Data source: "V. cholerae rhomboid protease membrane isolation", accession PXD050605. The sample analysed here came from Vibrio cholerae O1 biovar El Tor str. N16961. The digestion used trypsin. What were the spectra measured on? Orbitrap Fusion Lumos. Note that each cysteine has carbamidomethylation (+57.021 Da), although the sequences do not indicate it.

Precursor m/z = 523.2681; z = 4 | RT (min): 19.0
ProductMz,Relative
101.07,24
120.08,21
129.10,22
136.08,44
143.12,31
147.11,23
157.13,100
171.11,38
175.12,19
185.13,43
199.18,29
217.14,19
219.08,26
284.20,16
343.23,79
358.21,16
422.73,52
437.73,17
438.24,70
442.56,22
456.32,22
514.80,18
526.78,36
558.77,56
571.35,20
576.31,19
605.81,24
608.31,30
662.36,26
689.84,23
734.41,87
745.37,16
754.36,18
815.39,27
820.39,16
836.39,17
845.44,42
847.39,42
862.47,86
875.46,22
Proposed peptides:
- VALLGEEYVGM[Oxidation]RPTM[Oxidation]HVR (prob. 90%)
Molecular formula: C90H148N26O27S2
Intensity explained: 29%
Bond coverage: 8 of 17
Protein: Na(+)-translocating NADH-quinone reductase subunit A (nqrA, Q9KPS1)
Protein positions: 29-46
Species: Vibrio cholerae
Neutral mass: 2089.043 Da
Stretches of unproven order: V1-A2, G5-E6, G10-V17
Interpreted peaks: y9++ 558.77, imm. Y 136.08, y14++ 847.39, b2+ 171.11, y9-CH4SO++ 526.78, a2+ 143.12, y10++ 608.31, y14-CH4SO++ 815.39, y11++ 689.84, y1+ 175.12, y10-CH4SO++ 576.31, y12++ 754.36, b3+ 284.20